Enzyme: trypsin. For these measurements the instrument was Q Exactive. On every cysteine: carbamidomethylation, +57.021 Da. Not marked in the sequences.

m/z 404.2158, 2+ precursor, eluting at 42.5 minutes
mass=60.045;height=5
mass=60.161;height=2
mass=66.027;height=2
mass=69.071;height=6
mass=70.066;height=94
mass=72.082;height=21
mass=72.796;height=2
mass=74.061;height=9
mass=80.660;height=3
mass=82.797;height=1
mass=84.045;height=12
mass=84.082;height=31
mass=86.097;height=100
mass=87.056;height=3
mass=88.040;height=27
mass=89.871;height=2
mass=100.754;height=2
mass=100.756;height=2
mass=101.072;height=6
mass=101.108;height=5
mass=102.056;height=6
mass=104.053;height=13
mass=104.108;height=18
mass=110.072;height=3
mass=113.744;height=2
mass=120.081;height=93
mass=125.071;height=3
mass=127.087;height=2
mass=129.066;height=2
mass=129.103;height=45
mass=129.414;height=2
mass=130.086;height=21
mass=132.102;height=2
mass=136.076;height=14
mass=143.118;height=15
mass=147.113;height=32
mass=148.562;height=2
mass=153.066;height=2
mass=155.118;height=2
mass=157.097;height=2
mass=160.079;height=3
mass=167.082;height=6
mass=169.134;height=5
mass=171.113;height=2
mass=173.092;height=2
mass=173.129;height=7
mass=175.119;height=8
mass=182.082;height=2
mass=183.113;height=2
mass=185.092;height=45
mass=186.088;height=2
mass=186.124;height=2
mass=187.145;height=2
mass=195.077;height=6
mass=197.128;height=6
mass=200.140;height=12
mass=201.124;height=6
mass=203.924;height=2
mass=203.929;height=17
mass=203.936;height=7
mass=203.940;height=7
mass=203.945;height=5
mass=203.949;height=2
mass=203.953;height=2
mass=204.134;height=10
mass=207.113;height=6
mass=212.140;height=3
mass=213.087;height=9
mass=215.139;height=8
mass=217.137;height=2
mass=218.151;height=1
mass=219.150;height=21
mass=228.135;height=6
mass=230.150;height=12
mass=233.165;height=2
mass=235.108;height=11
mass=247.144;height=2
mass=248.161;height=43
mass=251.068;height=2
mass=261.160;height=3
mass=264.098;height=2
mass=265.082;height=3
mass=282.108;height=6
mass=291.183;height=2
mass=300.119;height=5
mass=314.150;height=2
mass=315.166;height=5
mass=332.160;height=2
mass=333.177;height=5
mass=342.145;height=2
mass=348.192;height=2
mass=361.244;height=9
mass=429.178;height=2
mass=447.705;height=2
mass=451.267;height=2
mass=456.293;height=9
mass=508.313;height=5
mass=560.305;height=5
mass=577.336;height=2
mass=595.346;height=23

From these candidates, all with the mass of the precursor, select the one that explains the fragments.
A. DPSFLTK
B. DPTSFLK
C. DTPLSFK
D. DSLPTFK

DPSFLTK, option A.

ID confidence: fairly high
Fragment assignments:
60.045	immonium S
70.066	immonium P
74.061	immonium T
84.082	immonium K-NH3
86.097	immonium L/I
88.040	a1
101.108	immonium K
120.081	immonium F
129.103	y1-H2O
130.086	y1-NH3
147.113	y1
185.092	a2
187.145	int(LT-CO)
195.077	b2-H2O
197.128	int(LT-H2O)
207.113	int(SF-CO)
213.087	b2
215.139	int(LT)
230.150	y2-H2O
233.165	int(FL-CO)
235.108	int(SF)
248.161	y2
261.160	int(FL)
282.108	b3-H2O
300.119	b3
314.150	int(PSF-H2O)
332.160	int(PSF)
348.192	int(SFL)
361.244	y3
429.178	b4-H2O
508.313	y4
577.336	y5-H2O
595.346	y5